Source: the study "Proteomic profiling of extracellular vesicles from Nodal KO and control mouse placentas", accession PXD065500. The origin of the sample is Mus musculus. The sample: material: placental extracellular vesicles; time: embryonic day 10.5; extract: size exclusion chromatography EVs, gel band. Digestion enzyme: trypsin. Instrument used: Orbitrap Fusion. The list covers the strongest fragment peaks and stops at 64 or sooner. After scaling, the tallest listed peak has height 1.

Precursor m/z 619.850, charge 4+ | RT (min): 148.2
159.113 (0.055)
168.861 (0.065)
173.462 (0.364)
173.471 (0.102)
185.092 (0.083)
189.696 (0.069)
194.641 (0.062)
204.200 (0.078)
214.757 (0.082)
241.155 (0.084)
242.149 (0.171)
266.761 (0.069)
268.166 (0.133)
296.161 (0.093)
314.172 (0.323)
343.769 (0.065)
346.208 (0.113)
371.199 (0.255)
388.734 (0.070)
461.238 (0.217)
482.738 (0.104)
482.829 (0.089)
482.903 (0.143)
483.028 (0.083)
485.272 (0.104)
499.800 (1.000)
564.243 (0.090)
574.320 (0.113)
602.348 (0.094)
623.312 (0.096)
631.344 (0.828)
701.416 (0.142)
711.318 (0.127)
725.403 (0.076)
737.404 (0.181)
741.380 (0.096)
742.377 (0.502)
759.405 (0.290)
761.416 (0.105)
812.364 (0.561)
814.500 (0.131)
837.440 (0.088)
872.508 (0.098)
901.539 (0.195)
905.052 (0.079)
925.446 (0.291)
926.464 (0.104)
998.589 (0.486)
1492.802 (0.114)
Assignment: ATLQAASLILGHVSELLQGIDQAK
Conf.: fairly confident, 90%
Share of listed intensity explained: 33%; Cleavages seen: 7 of 23; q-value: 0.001; Neutral mass: 2475.371 Da; Residues whose order the peaks leave open: A1-A5, A6-L16, Q22-K24
Peak assignments: 346.21 -> y3, 461.24 -> y4, 574.32 -> y5, 631.34 -> y6, 759.41 -> y7, 872.51 -> y8, 485.27 -> b5, 741.38 -> y7-H2O, 742.38 -> y7-NH3, 371.20 -> y7-H2O²⁺, 268.17 -> b3-H2O, 737.40 -> b15-H2O²⁺